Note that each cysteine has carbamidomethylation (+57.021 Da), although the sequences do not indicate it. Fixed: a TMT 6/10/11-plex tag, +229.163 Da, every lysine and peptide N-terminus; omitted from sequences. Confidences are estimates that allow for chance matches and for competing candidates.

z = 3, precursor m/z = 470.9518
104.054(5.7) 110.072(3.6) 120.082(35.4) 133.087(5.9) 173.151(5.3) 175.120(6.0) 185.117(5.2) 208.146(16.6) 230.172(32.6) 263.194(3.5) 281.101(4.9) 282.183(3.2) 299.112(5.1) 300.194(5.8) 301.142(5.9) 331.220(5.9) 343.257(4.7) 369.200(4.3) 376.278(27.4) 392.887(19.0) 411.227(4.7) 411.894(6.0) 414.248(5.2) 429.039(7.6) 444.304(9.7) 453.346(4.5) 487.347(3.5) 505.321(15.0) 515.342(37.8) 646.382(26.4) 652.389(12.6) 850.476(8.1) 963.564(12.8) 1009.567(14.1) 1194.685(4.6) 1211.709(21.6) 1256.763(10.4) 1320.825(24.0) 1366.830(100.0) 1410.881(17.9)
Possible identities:
- TLAMIFEK, 0.99
Modified residues: only the fixed ones
Monoisotopic mass: 1409.8358 Da
Precursor error: -1.6 ppm
Share of listed intensity explained: 38%
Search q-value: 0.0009
Protein match: Ornithine carbamoyltransferase (argF, Q0K783)
Residues: 47-54
Protein's organism: Cupriavidus necator
Residues the ladder does not order: none
What each peak is:
104.05 M immonium
120.08 F immonium
230.17 intact tag
331.22 b1
376.28 y1
444.30 b2
487.35 a3
505.32 y2
515.34 b3
646.38 b4
652.39 y3

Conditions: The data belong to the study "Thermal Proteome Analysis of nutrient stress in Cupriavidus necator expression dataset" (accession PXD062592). This one is from Cupriavidus necator H16. The peptides come from proteins digested with trypsin. Instrument for these spectra: Q Exactive. Fragment peaks have been charge-reduced to 1+ wherever their charge could be determined.